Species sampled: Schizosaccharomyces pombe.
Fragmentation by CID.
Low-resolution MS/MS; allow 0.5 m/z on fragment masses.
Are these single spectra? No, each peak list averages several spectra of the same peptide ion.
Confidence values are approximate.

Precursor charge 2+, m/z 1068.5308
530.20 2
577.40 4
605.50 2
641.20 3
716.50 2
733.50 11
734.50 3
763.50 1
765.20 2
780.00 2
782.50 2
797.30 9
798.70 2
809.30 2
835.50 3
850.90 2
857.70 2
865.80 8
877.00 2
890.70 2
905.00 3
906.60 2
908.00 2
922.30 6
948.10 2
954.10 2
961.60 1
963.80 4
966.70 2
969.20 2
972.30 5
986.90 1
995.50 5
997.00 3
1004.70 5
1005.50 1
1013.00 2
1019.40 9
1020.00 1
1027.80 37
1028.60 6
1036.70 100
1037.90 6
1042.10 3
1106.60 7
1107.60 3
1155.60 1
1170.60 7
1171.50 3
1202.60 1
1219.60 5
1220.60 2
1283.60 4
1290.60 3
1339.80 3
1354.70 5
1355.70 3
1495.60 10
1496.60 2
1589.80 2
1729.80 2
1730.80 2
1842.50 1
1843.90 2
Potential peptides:
#1 EYLAASFALSNGDRPHLM[+15.9949]K (0.99)
Modifications: oxidation on M18
Formula: C94H146N26O29S
Bond coverage: 6 of 18
Stretches of unproven order: E1-F7, S10-D13, P15-H16, L17-K19
Annotated peaks: [(641.20, "y5"), (797.30, "y6"), (835.50, "b8-H2O"), (1170.60, "y10"), (1171.50, "y10+i"), (1283.60, "y11"), (1354.70, "y12"), (1355.70, "y12+i"), (1495.60, "b14"), (1496.60, "b14+i"), (1729.80, "b16")]